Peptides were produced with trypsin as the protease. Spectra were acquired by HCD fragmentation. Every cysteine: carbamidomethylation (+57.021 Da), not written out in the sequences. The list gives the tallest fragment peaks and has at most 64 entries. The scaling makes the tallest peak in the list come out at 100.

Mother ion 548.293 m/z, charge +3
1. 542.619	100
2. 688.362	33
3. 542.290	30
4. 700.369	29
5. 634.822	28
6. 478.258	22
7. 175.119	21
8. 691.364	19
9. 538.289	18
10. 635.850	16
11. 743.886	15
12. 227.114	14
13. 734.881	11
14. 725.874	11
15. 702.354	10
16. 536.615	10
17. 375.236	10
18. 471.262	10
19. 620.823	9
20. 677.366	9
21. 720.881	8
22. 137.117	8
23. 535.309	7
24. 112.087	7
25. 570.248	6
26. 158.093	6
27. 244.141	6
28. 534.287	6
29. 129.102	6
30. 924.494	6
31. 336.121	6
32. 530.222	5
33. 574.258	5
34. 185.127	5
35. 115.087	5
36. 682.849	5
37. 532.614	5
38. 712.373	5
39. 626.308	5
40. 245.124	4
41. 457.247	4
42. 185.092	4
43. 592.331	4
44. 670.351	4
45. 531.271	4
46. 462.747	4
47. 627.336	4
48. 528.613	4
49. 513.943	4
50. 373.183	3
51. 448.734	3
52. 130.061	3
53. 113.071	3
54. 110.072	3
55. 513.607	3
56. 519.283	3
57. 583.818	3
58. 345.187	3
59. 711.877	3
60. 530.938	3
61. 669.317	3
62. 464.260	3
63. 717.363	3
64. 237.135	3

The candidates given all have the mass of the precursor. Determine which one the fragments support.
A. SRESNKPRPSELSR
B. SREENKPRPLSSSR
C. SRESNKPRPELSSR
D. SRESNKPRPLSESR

The answer is SRESNKPRPSELSR, option A. How many b and y ions does each candidate match? 16 for A, 7 for B, 14 for C and 14 for D.

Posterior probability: 0.99
Assigned peaks: 175.119 = y1, 375.236 = y3, 688.362 = y6, 471.262 = y8++, 535.309 = y9++, 592.331 = y10++, 635.850 = y11++, 700.369 = y12++, 519.283 = y13+++, 244.141 = b2, 373.183 = b3, 574.258 = b5, 702.354 = b6, 478.258 = b8++, 634.822 = b11++, 691.364 = b12++, 734.881 = b13++, 158.093 = y1-NH3, 245.124 = y2-NH3, 670.351 = y6-H2O, 924.494 = y8-NH3, 462.747 = y8-NH3++, 583.818 = y10-NH3++, 627.336 = y11-NH3++, 227.114 = b2-NH3, 626.308 = b11-NH3++, 682.849 = b12-NH3++, 725.874 = b13-H2O++, 345.187 = a3, 542.290 = parent-H2O+++, 542.619 = parent-NH3+++, 185.092 = int. PS, 112.087 = R-NH3 immonium